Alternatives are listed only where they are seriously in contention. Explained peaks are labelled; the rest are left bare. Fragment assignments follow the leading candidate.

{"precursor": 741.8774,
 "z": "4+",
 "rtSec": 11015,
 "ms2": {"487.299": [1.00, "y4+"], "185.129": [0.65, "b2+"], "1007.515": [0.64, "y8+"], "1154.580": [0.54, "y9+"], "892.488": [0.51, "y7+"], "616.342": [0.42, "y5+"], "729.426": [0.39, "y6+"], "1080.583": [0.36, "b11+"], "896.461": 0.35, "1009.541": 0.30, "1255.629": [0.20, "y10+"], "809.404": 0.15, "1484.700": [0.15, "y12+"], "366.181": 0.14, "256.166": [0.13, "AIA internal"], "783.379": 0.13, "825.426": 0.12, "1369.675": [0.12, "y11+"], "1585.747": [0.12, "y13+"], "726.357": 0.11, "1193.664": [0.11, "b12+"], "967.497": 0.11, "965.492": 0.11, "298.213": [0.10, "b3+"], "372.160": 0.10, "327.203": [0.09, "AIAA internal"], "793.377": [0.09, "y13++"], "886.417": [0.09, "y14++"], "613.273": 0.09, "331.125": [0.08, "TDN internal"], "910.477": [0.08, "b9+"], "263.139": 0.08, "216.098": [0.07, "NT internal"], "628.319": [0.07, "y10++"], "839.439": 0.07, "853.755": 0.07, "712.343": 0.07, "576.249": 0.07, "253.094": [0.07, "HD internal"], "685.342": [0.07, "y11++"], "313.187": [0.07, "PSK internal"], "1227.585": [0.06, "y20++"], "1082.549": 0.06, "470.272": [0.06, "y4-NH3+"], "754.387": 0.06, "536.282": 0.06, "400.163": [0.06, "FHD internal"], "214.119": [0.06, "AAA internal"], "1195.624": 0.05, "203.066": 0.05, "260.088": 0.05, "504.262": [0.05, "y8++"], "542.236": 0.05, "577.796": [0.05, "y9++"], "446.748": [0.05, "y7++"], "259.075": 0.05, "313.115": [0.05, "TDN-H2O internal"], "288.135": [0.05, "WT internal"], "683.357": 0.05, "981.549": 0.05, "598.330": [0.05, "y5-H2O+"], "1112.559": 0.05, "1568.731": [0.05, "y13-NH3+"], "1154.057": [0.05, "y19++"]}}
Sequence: IAIAAAFHDLGIWTDNTFDYLEPSKR
Match probability: 0.99
Modified residues: none | Error: -0.4 ppm | Share of listed intensity explained: 72% | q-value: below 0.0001 | Observed mass: 2963.480 Da

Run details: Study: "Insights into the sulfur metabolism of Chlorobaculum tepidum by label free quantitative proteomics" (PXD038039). Origin (species): Chlorobaculum tepidum TLS. The sample: material: whole cell lysate; time: 40 hours post incubation. Digestion of the proteins employed trypsin. The data were collected using HCD fragmentation.